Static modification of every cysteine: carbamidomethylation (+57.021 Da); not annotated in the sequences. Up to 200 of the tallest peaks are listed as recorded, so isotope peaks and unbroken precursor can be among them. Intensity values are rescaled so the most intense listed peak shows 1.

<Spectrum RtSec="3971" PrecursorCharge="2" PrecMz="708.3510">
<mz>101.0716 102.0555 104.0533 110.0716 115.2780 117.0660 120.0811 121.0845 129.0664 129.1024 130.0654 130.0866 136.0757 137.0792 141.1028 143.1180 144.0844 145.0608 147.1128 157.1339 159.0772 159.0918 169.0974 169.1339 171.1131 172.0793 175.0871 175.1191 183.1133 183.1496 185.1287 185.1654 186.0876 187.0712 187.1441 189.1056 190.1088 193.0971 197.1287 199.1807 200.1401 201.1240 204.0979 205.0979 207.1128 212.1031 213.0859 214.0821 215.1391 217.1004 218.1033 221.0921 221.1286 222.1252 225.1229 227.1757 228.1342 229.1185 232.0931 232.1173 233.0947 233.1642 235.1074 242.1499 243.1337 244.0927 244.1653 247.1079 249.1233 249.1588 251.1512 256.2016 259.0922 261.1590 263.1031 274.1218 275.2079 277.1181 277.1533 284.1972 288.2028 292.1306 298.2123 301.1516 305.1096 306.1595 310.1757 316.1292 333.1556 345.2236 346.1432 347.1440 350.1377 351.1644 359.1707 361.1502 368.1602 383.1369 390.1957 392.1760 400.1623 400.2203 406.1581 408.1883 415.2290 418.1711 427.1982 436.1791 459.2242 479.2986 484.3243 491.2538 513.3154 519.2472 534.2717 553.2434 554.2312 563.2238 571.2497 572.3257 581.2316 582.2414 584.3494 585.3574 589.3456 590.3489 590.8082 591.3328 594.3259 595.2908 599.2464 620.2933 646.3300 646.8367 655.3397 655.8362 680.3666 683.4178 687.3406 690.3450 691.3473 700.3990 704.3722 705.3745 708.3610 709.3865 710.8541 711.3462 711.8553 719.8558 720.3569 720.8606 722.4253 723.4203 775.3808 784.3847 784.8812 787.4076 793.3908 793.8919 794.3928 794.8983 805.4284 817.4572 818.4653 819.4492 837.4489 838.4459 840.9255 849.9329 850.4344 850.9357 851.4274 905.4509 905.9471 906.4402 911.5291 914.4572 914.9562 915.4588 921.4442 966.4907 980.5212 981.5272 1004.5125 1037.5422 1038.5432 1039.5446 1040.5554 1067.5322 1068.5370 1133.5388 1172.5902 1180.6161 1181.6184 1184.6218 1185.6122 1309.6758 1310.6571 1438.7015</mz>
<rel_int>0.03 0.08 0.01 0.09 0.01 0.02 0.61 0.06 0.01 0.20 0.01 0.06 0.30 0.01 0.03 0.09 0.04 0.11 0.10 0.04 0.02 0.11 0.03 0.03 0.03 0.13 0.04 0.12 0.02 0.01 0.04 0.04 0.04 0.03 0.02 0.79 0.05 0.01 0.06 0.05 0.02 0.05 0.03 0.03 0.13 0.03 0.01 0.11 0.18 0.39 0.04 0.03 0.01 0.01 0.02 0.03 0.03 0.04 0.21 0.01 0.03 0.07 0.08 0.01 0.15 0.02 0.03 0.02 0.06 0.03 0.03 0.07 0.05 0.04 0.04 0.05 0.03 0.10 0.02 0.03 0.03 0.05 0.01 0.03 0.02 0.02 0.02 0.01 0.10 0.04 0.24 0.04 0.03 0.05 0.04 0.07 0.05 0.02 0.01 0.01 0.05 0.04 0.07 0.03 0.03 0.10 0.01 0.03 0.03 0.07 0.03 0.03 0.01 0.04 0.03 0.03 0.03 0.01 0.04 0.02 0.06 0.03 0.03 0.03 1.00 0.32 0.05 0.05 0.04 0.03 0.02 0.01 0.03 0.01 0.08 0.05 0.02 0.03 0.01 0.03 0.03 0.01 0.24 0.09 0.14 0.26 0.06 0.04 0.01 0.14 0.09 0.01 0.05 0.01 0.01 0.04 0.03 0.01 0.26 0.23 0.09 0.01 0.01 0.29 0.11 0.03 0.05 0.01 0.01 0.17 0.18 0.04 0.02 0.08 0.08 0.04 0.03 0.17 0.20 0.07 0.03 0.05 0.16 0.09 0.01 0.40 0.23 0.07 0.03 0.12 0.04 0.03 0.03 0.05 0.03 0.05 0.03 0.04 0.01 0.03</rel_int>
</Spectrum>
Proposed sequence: SGSFGYIDPFGIR, 99%
Modified residues: none | Elemental formula: C66H94N16O19 | Calculated monoisotopic mass: 1414.6881 Da | Intensity explained: 35% | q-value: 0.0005 | From protein: Cuticle protein (PSYICH_LOCUS5410, A0A9P0CRG1) | Taxon: Psylliodes chrysocephalus | Residues the ladder does not order: S1-G2, P9-F10
Assigned peaks:
589.3456 → y5
120.0811 → immonium F
1037.5422 → y9
590.3489 → y5 13C
136.0757 → immonium Y
817.4572 → y7
704.3722 → y6
1038.5432 → y9 13C
232.0931 → b3
980.5212 → y8
175.1191 → y1
214.0821 → b3-18
818.4653 → y7 13C
145.0608 → b2
418.1711 → b5-18
981.5272 → y8 13C
705.3745 → y6 13C
361.1502 → b4-18
1039.5446 → y9 13C2
581.2316 → b6-18
121.0845 → immonium F 13C
292.1306 → int(GSF)
368.1602 → int(FGY)
345.2236 → y3
571.2497 → a6
204.0979 → a3
288.2028 → y2
1040.5554 → y9 13C3
233.0947 → b3 13C
436.1791 → b5
408.1883 → a5
599.2464 → b6
117.0660 → a2
1310.6571 → y12-18
687.3406 → y6-17
137.0792 → immonium Y 13C
Probably mixed in: ELYVDLVAPQLR [z=2] - b2 243.1337, y4 513.3154, y5 584.3494, b5 620.2933, y6 683.4178, y8 911.5291

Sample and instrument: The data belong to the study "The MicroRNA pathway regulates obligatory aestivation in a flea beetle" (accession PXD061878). The sample was taken from Psylliodes chrysocephalus. Digestion protease: trypsin. Note that the data were acquired on Q Exactive with HCD fragmentation.